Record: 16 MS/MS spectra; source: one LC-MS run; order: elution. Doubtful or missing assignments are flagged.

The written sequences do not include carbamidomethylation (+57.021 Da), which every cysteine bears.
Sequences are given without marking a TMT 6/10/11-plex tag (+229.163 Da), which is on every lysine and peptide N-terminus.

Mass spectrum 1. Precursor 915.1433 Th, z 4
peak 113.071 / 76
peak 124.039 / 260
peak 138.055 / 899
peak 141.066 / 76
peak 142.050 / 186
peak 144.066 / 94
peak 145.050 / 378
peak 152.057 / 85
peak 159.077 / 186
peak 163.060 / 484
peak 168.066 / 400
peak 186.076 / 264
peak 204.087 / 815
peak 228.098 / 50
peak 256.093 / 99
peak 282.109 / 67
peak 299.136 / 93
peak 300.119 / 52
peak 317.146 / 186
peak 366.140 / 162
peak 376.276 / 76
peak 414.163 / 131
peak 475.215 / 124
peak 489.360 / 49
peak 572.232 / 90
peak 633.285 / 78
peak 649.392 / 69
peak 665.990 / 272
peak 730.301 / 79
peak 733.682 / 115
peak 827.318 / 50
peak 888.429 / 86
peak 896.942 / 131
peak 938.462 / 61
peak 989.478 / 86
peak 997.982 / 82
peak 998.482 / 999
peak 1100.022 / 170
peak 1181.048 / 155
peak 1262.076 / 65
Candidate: DNHTSCAECLK, glycosylated (about 1865 Da of glycan, composition uncertain)
Estimated probability: 90%
Identified fragments: HexNAc fragment = 138.06 | HexNAc fragment = 144.07 | HexNAc-2H2O = 168.07 | HexNAc-H2O = 186.08 | HexNAc = 204.09 | HexHexNAc = 366.14 | y1 = 376.28 | y2 = 489.36 | y3 = 649.39 | Y1(3+) = 665.99 | Y2(3+) = 733.68 | Y0(2+) = 896.94 | Y1(2+) = 998.48 | Y2(2+) = 1100.02 | Y3(2+) = 1181.05 | Y4(2+) = 1262.08

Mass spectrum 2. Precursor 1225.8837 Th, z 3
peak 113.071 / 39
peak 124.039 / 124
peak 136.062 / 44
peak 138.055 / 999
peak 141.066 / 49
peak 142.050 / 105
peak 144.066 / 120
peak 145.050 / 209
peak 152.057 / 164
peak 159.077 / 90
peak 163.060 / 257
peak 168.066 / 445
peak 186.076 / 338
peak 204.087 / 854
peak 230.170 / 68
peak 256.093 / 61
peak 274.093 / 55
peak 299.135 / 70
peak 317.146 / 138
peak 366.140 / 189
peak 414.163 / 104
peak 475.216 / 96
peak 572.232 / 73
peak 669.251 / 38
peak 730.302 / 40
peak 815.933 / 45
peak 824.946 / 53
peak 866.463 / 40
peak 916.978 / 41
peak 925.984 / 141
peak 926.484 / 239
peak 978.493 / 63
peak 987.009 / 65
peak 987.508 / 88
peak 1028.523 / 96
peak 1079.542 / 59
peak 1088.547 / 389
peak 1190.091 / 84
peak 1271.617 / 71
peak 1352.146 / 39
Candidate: unidentified

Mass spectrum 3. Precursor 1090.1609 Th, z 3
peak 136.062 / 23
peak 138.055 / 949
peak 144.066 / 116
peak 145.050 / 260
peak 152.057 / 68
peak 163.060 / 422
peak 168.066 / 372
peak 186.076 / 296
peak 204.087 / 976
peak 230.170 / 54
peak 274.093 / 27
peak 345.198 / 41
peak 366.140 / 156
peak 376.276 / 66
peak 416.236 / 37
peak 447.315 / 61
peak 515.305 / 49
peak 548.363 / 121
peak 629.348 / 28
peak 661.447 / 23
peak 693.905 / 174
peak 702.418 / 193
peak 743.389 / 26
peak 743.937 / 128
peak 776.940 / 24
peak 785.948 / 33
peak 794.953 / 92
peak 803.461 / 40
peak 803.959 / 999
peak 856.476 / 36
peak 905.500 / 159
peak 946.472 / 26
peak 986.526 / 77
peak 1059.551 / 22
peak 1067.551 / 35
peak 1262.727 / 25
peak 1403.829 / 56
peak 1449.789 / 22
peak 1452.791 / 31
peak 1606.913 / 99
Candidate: DAVNN[+1864.6342]ITAK
Estimated probability: 90%
Mods: an N-glycan of composition HexNAc2Hex9 on N5 | Theoretical neutral mass: 3267.4527 Da | From protein: Voltage-dependent calcium channel subunit alpha-2/delta-1 (Cacna2d1, O08532)
Identified fragments: HexNAc fragment = 138.06 | HexNAc fragment = 144.07 | HexNAc-2H2O = 168.07 | HexNAc-H2O = 186.08 | HexNAc = 204.09 | cleaved tag = 230.17 | b1 = 345.20 | HexHexNAc = 366.14 | y1 = 376.28 | b2 = 416.24 | y2 = 447.32 | b3 = 515.31 | y3 = 548.36 | b4 = 629.35 | y4 = 661.45 | Y0(2+) = 702.42 | b5 = 743.39 | Y1(2+) = 803.96 | b6 = 856.48 | Y2(2+) = 905.50 | Y3(2+) = 986.53 | Y4(2+) = 1067.55 | Y0 = 1403.83 | Y1 = 1606.91

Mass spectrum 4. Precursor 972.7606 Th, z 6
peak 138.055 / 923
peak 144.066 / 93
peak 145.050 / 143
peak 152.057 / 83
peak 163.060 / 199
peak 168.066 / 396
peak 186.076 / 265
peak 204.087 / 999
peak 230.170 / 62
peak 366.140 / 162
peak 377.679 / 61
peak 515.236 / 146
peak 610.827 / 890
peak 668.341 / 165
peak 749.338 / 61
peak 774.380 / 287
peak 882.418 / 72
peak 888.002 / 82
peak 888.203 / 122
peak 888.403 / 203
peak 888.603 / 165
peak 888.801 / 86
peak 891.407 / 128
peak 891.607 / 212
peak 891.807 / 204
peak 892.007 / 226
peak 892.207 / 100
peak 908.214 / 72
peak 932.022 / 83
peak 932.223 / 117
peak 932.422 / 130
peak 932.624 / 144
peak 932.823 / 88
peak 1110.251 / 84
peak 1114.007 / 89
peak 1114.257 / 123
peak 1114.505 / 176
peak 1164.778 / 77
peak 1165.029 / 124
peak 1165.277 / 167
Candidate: unknown

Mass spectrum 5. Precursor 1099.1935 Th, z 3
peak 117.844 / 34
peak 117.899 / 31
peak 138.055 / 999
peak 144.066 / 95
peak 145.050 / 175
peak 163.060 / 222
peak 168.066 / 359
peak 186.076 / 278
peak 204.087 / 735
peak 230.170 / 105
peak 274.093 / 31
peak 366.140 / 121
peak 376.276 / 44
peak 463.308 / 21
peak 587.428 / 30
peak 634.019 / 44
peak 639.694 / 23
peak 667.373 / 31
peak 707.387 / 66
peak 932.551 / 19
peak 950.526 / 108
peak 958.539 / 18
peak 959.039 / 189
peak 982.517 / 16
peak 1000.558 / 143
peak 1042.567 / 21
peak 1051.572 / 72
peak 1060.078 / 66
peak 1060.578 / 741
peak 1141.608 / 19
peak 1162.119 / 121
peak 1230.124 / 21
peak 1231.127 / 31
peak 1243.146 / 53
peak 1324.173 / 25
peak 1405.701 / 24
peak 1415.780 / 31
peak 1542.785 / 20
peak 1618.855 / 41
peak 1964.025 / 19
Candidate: KSEEFSNFNK carrying about 1378 Da of N-glycan of unsettled composition
Estimated probability: 90%
Identified fragments: HexNAc fragment = 138.06 | HexNAc fragment = 144.07 | HexNAc-2H2O = 168.07 | HexNAc-H2O = 186.08 | HexNAc = 204.09 | cleaved tag = 230.17 | HexHexNAc = 366.14 | y1 = 376.28 | b1 = 587.43 | Y0(3+) = 639.69 | Y1(3+) = 707.39 | b4 = 932.55 | Y0(2+) = 959.04 | Y1(2+) = 1060.58 | Y2(2+) = 1162.12 | Y3(2+) = 1243.15 | Y4(2+) = 1324.17

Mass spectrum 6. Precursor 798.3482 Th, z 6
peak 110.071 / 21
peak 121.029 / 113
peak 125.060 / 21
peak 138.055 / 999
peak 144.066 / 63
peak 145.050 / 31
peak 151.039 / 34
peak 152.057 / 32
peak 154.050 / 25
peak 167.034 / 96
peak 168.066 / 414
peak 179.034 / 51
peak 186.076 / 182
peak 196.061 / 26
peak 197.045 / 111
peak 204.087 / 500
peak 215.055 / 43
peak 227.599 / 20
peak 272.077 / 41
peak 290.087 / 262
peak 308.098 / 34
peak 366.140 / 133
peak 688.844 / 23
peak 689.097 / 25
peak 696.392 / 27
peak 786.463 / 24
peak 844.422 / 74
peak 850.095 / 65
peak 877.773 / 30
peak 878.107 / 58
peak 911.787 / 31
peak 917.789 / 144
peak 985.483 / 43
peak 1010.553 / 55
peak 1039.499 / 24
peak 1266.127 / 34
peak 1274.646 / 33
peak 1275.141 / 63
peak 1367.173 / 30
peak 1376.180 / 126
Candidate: no confident match

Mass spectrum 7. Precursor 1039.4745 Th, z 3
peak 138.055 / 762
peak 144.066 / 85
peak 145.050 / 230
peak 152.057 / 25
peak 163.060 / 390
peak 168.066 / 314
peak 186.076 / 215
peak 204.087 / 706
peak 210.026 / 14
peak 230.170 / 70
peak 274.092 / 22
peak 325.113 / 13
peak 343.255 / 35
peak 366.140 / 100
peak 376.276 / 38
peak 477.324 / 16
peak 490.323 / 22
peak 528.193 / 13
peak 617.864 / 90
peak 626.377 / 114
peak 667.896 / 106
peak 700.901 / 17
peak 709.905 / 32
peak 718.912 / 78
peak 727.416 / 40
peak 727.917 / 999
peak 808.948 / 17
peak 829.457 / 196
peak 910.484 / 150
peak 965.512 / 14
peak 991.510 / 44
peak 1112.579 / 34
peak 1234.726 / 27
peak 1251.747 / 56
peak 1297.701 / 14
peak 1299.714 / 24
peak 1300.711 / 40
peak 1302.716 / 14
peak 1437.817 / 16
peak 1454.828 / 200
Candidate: LFGNNTK carrying about 1865 Da of N-glycan of unsettled composition
Estimated probability: 90%
Identified fragments: HexNAc fragment = 138.06 | HexNAc fragment = 144.07 | HexNAc-2H2O = 168.07 | HexNAc-H2O = 186.08 | HexNAc = 204.09 | cleaved tag = 230.17 | b1 = 343.26 | HexHexNAc = 366.14 | y1 = 376.28 | y2 = 477.32 | b2 = 490.32 | Hex2HexNAc = 528.19 | Y0(2+) = 626.38 | Y1(2+) = 727.92 | Y2(2+) = 829.46 | Y3(2+) = 910.48 | Y4(2+) = 991.51 | Y0 = 1251.75 | Y1 = 1454.83

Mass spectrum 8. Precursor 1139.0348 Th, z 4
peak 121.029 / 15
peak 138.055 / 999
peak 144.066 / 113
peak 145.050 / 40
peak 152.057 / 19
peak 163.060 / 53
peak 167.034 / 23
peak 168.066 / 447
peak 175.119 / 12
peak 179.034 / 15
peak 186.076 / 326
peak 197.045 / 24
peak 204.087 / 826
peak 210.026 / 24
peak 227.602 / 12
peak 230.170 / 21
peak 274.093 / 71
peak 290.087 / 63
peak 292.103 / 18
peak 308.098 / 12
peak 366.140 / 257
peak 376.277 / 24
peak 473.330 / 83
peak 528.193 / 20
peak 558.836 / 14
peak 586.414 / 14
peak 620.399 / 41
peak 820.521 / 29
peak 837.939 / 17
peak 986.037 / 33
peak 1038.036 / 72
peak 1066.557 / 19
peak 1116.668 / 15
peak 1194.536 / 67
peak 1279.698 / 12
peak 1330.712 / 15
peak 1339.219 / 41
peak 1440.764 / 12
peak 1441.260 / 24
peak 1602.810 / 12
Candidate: RSNSTPATNEAPQATVFPK with an N-glycan of about 2077 Da, composition not settled, taking the precursor as the M+2 isotope peak
Estimated probability: 90%
Identified fragments: HexNAc fragment = 138.06 | HexNAc fragment = 144.07 | HexNAc-2H2O = 168.07 | HexNAc-H2O = 186.08 | HexNAc = 204.09 | cleaved tag = 230.17 | HexHexNAc = 366.14 | y1 = 376.28 | y2 = 473.33 | Hex2HexNAc = 528.19 | y8(2+) = 558.84 | y3 = 620.40 | y5 = 820.52 | y8 = 1116.67 | Y1(2+) = 1339.22 | Y2(2+) = 1440.76 | Y2(2+) 13C = 1441.26 | Y4(2+) = 1602.81

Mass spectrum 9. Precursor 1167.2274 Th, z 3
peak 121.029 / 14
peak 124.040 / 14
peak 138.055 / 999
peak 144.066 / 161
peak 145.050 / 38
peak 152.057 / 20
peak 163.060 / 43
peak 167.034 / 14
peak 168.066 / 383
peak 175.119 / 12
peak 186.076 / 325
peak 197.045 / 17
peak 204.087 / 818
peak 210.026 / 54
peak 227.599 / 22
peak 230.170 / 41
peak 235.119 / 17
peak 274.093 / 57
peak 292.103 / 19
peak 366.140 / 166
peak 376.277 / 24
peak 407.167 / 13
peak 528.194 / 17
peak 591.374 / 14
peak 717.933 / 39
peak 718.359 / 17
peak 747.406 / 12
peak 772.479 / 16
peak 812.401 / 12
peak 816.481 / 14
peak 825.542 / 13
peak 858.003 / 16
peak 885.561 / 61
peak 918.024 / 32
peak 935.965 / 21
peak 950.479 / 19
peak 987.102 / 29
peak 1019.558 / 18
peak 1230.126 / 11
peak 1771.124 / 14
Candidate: LVTQTIPCNK carrying about 1867 Da of N-glycan of unsettled composition, taking the precursor as the M+1 isotope peak
Estimated probability: 90%
Identified fragments: HexNAc fragment = 138.06 | HexNAc fragment = 144.07 | HexNAc-2H2O = 168.07 | HexNAc-H2O = 186.08 | HexNAc = 204.09 | cleaved tag = 230.17 | HexHexNAc = 366.14 | y1 = 376.28 | Hex2HexNAc = 528.19 | y4 = 747.41 | b5 = 772.48 | Y0(2+) = 816.48 | b6 = 885.56 | Y1(2+) = 918.02 | Y2(2+) = 1019.56

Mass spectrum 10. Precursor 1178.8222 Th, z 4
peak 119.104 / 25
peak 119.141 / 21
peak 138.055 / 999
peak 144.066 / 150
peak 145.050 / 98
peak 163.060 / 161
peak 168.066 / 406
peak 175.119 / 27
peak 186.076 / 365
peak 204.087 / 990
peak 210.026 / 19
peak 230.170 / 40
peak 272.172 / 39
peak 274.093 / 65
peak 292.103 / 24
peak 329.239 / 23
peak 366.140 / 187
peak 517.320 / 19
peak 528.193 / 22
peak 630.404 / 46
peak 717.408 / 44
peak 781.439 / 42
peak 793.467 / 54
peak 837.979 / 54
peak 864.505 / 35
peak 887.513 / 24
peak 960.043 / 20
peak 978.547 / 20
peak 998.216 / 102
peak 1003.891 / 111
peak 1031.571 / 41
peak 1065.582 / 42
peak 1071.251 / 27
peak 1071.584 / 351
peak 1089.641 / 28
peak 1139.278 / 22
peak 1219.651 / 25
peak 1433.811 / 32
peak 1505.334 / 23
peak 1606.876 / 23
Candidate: VSTLYANNGSVLQGSTVASVYHKR plus an N-glycan near 1703 Da; its composition is open
Estimated probability: 90%
Identified fragments: HexNAc fragment = 138.06 | HexNAc fragment = 144.07 | HexNAc-2H2O = 168.07 | y1 = 175.12 | HexNAc-H2O = 186.08 | HexNAc = 204.09 | cleaved tag = 230.17 | b1 = 329.24 | HexHexNAc = 366.14 | b3 = 517.32 | Hex2HexNAc = 528.19 | b4 = 630.40 | y11(2+) = 717.41 | y12(2+) = 781.44 | b5 = 793.47 | y13(2+) = 837.98 | b6 = 864.51 | y14(2+) = 887.51 | b7 = 978.55 | Y0(3+) = 1003.89 | Y1(3+) = 1071.58 | y7 = 1089.64 | Y2(3+) = 1139.28 | y11 = 1433.81 | Y0(2+) = 1505.33 | Y1(2+) = 1606.88

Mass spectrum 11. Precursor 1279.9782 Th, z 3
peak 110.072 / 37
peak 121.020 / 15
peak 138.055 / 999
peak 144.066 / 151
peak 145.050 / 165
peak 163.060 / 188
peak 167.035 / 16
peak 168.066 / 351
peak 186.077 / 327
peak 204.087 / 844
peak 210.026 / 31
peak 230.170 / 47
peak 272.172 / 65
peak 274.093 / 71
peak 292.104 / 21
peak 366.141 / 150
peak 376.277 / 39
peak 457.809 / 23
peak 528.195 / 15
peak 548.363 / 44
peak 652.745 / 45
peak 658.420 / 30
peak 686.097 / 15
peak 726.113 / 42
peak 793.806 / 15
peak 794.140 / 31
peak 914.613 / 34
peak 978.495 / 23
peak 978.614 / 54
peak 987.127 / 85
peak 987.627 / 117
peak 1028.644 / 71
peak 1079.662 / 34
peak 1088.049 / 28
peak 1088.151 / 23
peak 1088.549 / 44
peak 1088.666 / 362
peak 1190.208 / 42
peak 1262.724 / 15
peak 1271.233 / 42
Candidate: VLKDAVNNITAK with an N-glycan of about 1865 Da, composition not settled
Estimated probability: 90%
Identified fragments: HexNAc fragment = 138.06 | HexNAc fragment = 144.07 | HexNAc-2H2O = 168.07 | HexNAc-H2O = 186.08 | HexNAc = 204.09 | cleaved tag = 230.17 | HexHexNAc = 366.14 | y1 = 376.28 | b4(2+) = 457.81 | Hex2HexNAc = 528.20 | y3 = 548.36 | Y0(3+) = 658.42 | Y1(3+) = 726.11 | Y2(3+) = 793.81 | Y2(3+) 13C = 794.14 | b4 = 914.61 | Y0(2+) = 987.13 | Y0(2+) 13C = 987.63 | Y1(2+) = 1088.67 | Y2(2+) = 1190.21 | Y3(2+) = 1271.23

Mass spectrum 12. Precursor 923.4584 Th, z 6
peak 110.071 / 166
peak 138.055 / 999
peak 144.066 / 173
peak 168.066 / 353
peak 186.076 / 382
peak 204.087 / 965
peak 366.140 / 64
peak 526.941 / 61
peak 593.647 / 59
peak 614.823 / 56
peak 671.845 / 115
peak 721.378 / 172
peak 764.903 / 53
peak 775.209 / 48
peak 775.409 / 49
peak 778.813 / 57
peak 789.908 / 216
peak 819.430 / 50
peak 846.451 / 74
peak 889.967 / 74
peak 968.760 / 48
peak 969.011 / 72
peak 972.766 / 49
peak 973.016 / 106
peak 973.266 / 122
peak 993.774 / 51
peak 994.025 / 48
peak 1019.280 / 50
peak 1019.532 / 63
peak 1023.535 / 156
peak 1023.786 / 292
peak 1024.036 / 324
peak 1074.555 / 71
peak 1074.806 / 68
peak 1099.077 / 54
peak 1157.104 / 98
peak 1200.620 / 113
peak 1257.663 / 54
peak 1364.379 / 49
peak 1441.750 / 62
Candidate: IRDQELEDNVHISPNGSIITIVGTRPSNHGAYR plus an N-glycan near 1648 Da; its composition is open
Estimated probability: 90%
Identified fragments: H immonium = 110.07 | HexNAc fragment = 138.06 | HexNAc fragment = 144.07 | HexNAc-2H2O = 168.07 | HexNAc-H2O = 186.08 | HexNAc = 204.09 | HexHexNAc = 366.14 | b11(3+) = 526.94 | b13(3+) = 593.65 | b8(2+) = 614.82 | b9(2+) = 671.85 | b10(2+) = 721.38 | y14(2+) = 764.90 | b11(2+) = 789.91 | b12(2+) = 846.45 | b13(2+) = 889.97 | Y0(4+) = 972.77 | Y0(4+) 13C = 973.02 | Y0(4+) 13C2 = 973.27 | Y1(4+) = 1023.54 | Y1(4+) 13C = 1023.79 | Y1(4+) 13C2 = 1024.04 | y21(2+) = 1099.08 | Y1(3+) = 1364.38 | b10 = 1441.75

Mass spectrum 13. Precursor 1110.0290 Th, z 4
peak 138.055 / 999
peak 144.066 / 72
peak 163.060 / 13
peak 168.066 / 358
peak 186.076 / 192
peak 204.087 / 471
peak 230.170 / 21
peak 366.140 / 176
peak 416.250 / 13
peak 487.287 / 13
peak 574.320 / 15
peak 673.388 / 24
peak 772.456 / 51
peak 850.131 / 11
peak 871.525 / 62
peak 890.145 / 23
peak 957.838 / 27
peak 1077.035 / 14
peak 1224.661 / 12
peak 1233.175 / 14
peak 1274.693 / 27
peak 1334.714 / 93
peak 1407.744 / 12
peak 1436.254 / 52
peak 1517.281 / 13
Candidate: WASVVVPLGKEQNYTCR plus an N-glycan near 1972 Da; its composition is open
Estimated probability: 90%
Identified fragments: HexNAc fragment = 138.06 | HexNAc fragment = 144.07 | HexNAc-2H2O = 168.07 | HexNAc-H2O = 186.08 | HexNAc = 204.09 | cleaved tag = 230.17 | HexHexNAc = 366.14 | b1 = 416.25 | b2 = 487.29 | b3 = 574.32 | b4 = 673.39 | b5 = 772.46 | b6 = 871.53 | Y1(3+) = 890.15 | Y2(3+) = 957.84 | Y0(2+) = 1233.18 | Y1(2+) = 1334.71 | Y1+Fuc(2+) = 1407.74 | Y2(2+) = 1436.25 | Y3(2+) = 1517.28

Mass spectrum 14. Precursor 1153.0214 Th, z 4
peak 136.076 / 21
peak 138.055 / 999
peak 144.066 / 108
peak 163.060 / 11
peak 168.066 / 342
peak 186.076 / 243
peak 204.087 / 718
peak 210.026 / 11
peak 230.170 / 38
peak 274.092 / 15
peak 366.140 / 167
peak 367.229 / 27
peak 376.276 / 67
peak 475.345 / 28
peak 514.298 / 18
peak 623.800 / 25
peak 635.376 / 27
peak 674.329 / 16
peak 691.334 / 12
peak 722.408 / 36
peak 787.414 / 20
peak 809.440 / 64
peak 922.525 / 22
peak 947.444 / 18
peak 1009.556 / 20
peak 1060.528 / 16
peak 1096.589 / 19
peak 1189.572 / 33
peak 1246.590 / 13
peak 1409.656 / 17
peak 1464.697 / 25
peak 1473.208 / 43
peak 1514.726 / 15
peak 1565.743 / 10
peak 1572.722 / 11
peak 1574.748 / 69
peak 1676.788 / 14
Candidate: HFCLCLEGYYYNSSLSSCVK with an N-glycan of about 1664 Da, composition not settled
Estimated probability: 90%
Identified fragments: Y immonium = 136.08 | HexNAc fragment = 138.06 | HexNAc fragment = 144.07 | HexNAc-2H2O = 168.07 | HexNAc-H2O = 186.08 | HexNAc = 204.09 | cleaved tag = 230.17 | HexHexNAc = 366.14 | b1 = 367.23 | y1 = 376.28 | y2 = 475.35 | b2 = 514.30 | b8(2+) = 623.80 | y3 = 635.38 | b3 = 674.33 | y4 = 722.41 | b4 = 787.41 | y5 = 809.44 | y6 = 922.53 | b5 = 947.44 | y7 = 1009.56 | b6 = 1060.53 | y8 = 1096.59 | b7 = 1189.57 | b8 = 1246.59 | b9 = 1409.66 | Y0(2+) = 1473.21 | b10 = 1572.72 | Y1(2+) = 1574.75

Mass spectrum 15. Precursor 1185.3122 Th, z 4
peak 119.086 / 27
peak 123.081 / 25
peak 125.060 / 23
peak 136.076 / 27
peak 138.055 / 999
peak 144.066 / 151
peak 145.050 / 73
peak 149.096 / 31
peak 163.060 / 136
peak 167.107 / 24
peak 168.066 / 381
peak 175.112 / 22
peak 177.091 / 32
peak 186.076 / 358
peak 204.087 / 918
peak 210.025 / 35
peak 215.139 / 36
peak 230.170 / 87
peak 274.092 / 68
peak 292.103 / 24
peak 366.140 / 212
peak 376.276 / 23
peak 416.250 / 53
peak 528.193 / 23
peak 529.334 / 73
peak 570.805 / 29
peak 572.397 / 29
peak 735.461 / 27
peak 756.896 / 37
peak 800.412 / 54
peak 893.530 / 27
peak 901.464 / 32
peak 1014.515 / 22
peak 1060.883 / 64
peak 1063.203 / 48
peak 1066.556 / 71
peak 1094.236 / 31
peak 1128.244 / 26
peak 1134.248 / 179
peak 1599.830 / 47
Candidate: WIPENRDCLVSPPFSYNGTYKPV with an N-glycan of about 1541 Da, composition not settled
Estimated probability: 90%
Identified fragments: Y immonium = 136.08 | HexNAc fragment = 138.06 | HexNAc fragment = 144.07 | HexNAc-2H2O = 168.07 | HexNAc-H2O = 186.08 | HexNAc = 204.09 | y2 = 215.14 | cleaved tag = 230.17 | HexHexNAc = 366.14 | b1 = 416.25 | Hex2HexNAc = 528.19 | b2 = 529.33 | b7(2+) = 570.81 | y3 = 572.40 | y4 = 735.46 | b10(2+) = 756.90 | b11(2+) = 800.41 | y6 = 893.53 | b15(2+) = 1014.52 | Y0(3+) = 1066.56 | Y1(3+) = 1134.25 | b11 = 1599.83

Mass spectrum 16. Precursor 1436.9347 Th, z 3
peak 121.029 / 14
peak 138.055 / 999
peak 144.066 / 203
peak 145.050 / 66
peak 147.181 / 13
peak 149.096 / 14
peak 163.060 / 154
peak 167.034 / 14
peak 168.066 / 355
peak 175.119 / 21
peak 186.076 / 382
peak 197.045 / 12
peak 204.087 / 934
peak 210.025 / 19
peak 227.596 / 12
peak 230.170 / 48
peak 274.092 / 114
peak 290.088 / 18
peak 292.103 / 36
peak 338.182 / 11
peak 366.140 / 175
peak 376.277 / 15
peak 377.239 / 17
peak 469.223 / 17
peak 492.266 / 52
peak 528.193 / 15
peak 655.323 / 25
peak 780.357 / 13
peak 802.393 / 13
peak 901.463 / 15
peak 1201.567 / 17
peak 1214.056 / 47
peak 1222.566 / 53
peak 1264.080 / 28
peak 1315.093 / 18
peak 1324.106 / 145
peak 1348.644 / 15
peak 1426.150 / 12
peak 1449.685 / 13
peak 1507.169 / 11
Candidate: FDQCNTTFGNEVFSVMYR carrying about 1865 Da of N-glycan of unsettled composition
Estimated probability: 90%
Identified fragments: HexNAc fragment = 138.06 | HexNAc fragment = 144.07 | HexNAc-2H2O = 168.07 | y1 = 175.12 | HexNAc-H2O = 186.08 | HexNAc = 204.09 | cleaved tag = 230.17 | y2 = 338.18 | HexHexNAc = 366.14 | b1 = 377.24 | y3 = 469.22 | b2 = 492.27 | Hex2HexNAc = 528.19 | y5 = 655.32 | b4 = 780.36 | y6 = 802.39 | y7 = 901.46 | y10 = 1201.57 | Y0(2+) = 1222.57 | Y1(2+) = 1324.11 | y11 = 1348.64 | y12 = 1449.69

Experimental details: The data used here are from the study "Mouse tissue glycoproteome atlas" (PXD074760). Organism: Mus musculus. The sample: strain: C57BL/6N; material: small intestine; extract: glycopeptide enriched (ZIC-HILIC); sex: 5 male and 5 female mice plus pooled reference in one TMT set. The peptides result from digestion with trypsin. Setup: Orbitrap Exploris 240, HCD.